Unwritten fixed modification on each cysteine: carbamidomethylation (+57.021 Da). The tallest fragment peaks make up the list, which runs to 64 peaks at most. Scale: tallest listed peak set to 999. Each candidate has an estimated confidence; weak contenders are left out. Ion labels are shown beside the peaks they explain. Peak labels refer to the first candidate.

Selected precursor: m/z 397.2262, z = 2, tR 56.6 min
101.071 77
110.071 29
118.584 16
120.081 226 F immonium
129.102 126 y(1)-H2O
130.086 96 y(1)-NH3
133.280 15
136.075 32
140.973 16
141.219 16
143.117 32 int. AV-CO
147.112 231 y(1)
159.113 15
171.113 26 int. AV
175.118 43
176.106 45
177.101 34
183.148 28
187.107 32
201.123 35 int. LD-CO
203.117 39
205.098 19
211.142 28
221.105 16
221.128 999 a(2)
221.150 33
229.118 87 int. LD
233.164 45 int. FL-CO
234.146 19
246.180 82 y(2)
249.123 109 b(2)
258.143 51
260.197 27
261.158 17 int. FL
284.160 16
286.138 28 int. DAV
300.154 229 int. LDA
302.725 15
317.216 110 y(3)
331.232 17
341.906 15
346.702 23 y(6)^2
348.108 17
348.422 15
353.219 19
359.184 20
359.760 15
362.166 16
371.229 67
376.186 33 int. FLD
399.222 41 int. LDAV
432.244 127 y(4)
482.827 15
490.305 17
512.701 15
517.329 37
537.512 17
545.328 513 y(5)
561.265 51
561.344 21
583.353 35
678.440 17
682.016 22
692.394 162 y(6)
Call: TFLDAVK
Confidence: secure
Alternative assignments: none found
Mass error: -0.4 ppm
Intensity explained: 75%
Backbone bonds with an ion: 6 of 6

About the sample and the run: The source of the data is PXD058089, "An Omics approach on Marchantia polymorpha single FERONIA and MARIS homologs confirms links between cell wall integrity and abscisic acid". The origin of the sample is Marchantia polymorpha. Conditions of this sample: run type: fraction series; material: thallus with rhizoids; pooled conditions: Tak-1, Tak-2, Mpfer-1, Mpmri-1; extract: strong cation exchange fractionation; fraction: SCX fraction 7. Digestion enzyme: trypsin. For these measurements the instrument was Q Exactive Plus and fragmentation was done by HCD.